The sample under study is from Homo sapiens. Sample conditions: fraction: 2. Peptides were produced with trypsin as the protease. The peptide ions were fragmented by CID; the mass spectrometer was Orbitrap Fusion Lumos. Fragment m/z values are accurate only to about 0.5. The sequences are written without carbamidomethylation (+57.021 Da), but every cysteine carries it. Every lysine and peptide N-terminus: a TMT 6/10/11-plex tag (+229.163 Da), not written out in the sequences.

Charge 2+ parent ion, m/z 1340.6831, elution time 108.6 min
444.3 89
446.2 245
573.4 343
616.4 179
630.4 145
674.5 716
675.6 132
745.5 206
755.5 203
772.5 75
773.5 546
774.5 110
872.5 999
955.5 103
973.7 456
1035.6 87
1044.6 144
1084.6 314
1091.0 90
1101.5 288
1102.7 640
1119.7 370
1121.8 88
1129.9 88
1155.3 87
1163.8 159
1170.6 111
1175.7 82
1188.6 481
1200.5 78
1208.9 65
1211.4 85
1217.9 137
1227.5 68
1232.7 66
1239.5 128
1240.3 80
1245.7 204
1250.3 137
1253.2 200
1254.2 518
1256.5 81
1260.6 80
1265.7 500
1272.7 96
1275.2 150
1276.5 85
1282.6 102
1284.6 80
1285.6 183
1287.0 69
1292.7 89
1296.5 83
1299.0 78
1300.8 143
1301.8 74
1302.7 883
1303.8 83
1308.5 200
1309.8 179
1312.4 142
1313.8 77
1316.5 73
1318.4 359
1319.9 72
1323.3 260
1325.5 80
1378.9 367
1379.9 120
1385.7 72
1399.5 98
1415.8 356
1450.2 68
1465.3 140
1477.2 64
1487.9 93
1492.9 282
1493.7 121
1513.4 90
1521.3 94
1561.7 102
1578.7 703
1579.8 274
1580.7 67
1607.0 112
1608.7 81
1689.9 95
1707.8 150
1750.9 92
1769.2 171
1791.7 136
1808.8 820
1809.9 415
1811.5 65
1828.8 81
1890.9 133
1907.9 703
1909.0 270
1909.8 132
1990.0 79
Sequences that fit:
1. LTETVVTEYLNSGNANEAVN(deam)GVR - 0.90
Modified residues: deamidation on N20
Molecular formula: C111[13C]4H187N30[15N]O42
Matched intensity: 63%
Bonds covered: 15 of 22
Source protein: Eukaryotic translation initiation factor 4 gamma 2 (EIF4G2, P78344)
Species: Homo sapiens
Measured neutral mass: 2679.352 Da
Residues the ladder does not order: L1-T2, A15-E17, A18-V19, N20-R23
Annotated peaks:
b2	444.3
y4	446.2
b3	573.4
y6	616.4
b4	674.5
b4 isotope	675.6
a5 or y7	745.5
b5-H2O	755.5
b5	773.5
b5 isotope	774.5
b6	872.5
b7	973.7
y10	1044.6
b8-H2O	1084.6
y11	1101.5
b8	1102.7
y12-H2O	1170.6
y12	1188.6
b9	1265.7
y13-H2O	1284.6
y13-NH3	1285.6
y13	1302.7
y13 isotope	1303.8
b10	1378.9
b10 isotope	1379.9
y14	1415.8
b11	1492.9
b11 isotope	1493.7
y15	1578.7
y15 isotope	1579.8
y16-H2O	1689.9
y16	1707.8
b14	1750.9
y17	1808.8
y17 isotope	1809.9
y18	1907.9
y18 isotope	1909.0
y19-NH3	1990.0